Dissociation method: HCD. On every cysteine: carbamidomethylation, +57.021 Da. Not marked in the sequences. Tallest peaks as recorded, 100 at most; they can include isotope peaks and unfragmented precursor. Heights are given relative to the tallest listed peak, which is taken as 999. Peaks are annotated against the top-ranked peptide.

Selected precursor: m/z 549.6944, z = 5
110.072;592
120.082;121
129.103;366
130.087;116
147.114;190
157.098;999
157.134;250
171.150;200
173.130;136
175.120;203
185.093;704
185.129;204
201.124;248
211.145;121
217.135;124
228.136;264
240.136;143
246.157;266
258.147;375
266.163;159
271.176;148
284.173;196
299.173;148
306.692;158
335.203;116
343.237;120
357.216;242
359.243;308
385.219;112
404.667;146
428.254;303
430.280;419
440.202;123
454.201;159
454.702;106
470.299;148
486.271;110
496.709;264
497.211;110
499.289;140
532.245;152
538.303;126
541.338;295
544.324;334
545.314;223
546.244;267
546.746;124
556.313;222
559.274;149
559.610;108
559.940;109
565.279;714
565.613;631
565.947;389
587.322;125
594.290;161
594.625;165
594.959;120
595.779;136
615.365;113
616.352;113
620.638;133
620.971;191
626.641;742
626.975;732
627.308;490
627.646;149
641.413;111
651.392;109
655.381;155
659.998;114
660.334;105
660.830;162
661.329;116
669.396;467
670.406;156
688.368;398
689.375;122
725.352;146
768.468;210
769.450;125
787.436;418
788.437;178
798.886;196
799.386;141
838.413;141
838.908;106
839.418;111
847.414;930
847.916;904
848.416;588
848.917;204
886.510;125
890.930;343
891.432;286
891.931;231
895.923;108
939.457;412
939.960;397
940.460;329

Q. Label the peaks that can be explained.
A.
- 110.072: imm(H)
- 120.082: imm(F)
- 129.103: y1-H2O
- 130.087: y1-NH3
- 147.114: y1
- 157.098: internal-GV
- 173.130: a2
- 185.093: internal-PS
- 201.124: b2
- 228.136: internal-AGV
- 240.136: b3-H2O
- 258.147: b3
- 266.163: y2-H2O
- 284.173: y2
- 299.173: internal-VAAG
- 357.216: internal-SGLV
- 385.219: y3
- 470.299: b5
- 486.271: y4
- 541.338: b6
- 565.279: y14+++
- 565.613: y14+++ M+1
- 565.947: y14+++ M+2
- 587.322: y5
- 594.290: y15+++
- 594.625: y15+++ M+1
- 594.959: y15+++ M+2
- 626.641: y16+++
- 626.975: y16+++ M+1
- 627.308: y16+++ M+2
- 627.646: y16+++ M+3
- 651.392: b8-H2O
- 660.830: y11++
- 661.329: y11++ M+1
- 669.396: b8
- 688.368: y6
- 689.375: y6 M+1
- 725.352: y12++
- 768.468: b9
- 787.436: y7
- 788.437: y7 M+1
- 798.886: y13++
- 799.386: y13++ M+1
- 838.413: y14-H2O++
- 838.908: y14-H2O++ M+1
- 847.414: y14++
- 847.916: y14++ M+1
- 848.416: y14++ M+2
- 848.917: y14++ M+3
- 886.510: y8
- 890.930: y15++
- 891.432: y15++ M+1
- 891.931: y15++ M+2
- 939.457: y16++
- 939.960: y16++ M+1
- 940.460: y16++ M+2

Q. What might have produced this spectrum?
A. ISGLVAAGVVPSPFEHCHVVTTTTHK
Estimated confidence: 0.99
Next best: nothing close

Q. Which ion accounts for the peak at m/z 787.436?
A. For m/z 787.436, the assignment is y7: the last 7 residues (VTTTTHK), charge 1+.

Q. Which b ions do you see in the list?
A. b2, b3, b5, b6, b8 and b9.

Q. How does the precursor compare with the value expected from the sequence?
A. The deviation from the calculated m/z of 549.6896 is +8.7 ppm.